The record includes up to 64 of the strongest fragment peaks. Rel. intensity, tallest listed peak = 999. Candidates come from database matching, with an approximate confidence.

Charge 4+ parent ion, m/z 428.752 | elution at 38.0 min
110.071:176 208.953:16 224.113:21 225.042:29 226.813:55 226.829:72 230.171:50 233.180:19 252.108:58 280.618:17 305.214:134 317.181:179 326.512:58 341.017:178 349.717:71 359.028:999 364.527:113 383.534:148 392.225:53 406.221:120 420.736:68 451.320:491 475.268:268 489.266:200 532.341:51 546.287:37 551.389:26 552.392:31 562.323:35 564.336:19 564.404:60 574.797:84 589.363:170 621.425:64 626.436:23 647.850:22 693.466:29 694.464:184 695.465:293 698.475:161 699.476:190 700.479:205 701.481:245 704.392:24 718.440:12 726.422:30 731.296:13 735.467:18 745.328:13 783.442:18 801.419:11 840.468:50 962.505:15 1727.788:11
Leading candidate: [TMTpro]-LGGGHGGHNGLK[TMTpro] - 99%
Modified residues: a TMTpro tag on the N-terminus and a TMTpro tag on K12; Chemical formula: C62[13C]14H124N20[15N]4O20; Theoretical neutral mass: 1710.9775 Da; Intensity explained: 37%; Cleavages seen: 10 of 11
Matched peaks:
| m/z | ion |
|---|---|
| 451.320 | y1 |
| 564.404 | y2 |
| 621.425 | y3 |
| 735.467 | y4 |
| 562.323 | y8 2+ |
| 647.850 | y11 2+ |
| 532.341 | b3 |
| 589.363 | b4 |
| 726.422 | b5 |
| 783.442 | b6 |
| 392.225 | b6 2+ |
| 840.468 | b7 |
| 420.736 | b7 2+ |
| 489.266 | b8 2+ |
| 326.512 | b8 3+ |
| 546.287 | b9 2+ |
| 364.527 | b9 3+ |
| 574.797 | b10 2+ |
| 383.534 | b10 3+ |
| 718.440 | y4-NH3 |
| 252.108 | internal GGH |
| 110.071 | immonium H |
| 305.214 | intact tag |

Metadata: Digestion protease: trypsin. Tandem mass spectra were obtained on Orbitrap Fusion Lumos.